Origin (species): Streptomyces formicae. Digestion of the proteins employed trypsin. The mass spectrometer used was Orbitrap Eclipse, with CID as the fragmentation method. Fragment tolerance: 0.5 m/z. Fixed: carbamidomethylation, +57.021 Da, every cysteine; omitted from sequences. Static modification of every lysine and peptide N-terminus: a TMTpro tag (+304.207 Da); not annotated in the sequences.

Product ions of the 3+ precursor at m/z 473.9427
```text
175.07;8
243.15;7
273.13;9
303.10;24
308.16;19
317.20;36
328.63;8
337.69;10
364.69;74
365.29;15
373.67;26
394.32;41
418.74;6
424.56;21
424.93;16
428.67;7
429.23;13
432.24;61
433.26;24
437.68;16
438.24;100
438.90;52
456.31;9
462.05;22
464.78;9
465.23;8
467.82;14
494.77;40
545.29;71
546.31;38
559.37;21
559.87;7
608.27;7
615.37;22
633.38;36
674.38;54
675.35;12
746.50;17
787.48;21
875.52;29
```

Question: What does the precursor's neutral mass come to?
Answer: From (m/z − 1.00728) × 3 we get 1418.806 Da.

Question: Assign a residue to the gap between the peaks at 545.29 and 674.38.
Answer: A residue mass of 129.04, that of glutamate (E), matches the observed gap of 129.09.

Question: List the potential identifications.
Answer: QLSLELEQR
Confidence in the match: 0.99

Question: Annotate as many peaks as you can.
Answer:
175.07,y1
303.10,y2
432.24,y3
545.29,y4
273.13,y4^2+
674.38,y5
337.69,y5^2+
787.48,y6
394.32,y6^2+
437.68,y7^2+
633.38,b3
317.20,b3^2+
746.50,b4
373.67,b4^2+
875.52,b5
559.37,b7^2+
328.63,y5-18^2+
428.67,y7-18^2+
615.37,b3-18
364.69,b4-18^2+
494.77,b6^2+ or y8^2+
675.35,y5 M+1

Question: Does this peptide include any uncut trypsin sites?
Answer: Count: 0.

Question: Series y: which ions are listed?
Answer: y1, y2, y3, y4, y5, y6 and y7.

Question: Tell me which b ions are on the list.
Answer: b3, b4, b5 and b7.